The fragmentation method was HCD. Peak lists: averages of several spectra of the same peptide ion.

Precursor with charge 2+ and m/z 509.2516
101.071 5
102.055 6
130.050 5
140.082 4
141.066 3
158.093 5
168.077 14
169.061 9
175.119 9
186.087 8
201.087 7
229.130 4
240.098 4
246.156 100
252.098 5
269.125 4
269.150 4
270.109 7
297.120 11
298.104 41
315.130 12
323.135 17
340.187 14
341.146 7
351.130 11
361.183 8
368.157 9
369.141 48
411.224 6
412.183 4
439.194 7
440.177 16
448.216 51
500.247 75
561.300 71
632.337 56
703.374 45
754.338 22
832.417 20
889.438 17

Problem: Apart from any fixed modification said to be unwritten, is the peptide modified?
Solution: No modifications to list.

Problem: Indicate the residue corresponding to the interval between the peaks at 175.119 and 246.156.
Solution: Gap: 71.037 | Match: alanine (A) | Residue mass: 71.037

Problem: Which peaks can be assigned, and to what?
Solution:
175.119: y1 +R
246.156: y2 +A
361.183: y3 +D
448.216: y4 +S
561.300: y5 +L
632.337: y6 +A
703.374: y7 +A
832.417: y8 +E
889.438: y9 +G
186.087: b2 +QG
315.130: b3 +E
229.130: y2-NH3
168.077: b2-H2O
169.061: b2-NH3
297.120: b3-H2O
298.104: b3-NH3
368.157: b4-H2O
369.141: b4-NH3
439.194: b5-H2O
440.177: b5-NH3
754.338: b8-H2O
101.071: a1
158.093: a2
500.247: precursor-H2O 2+
201.087: internal EA
102.055: E immonium

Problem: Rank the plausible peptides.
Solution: QGEAALSDAR, firm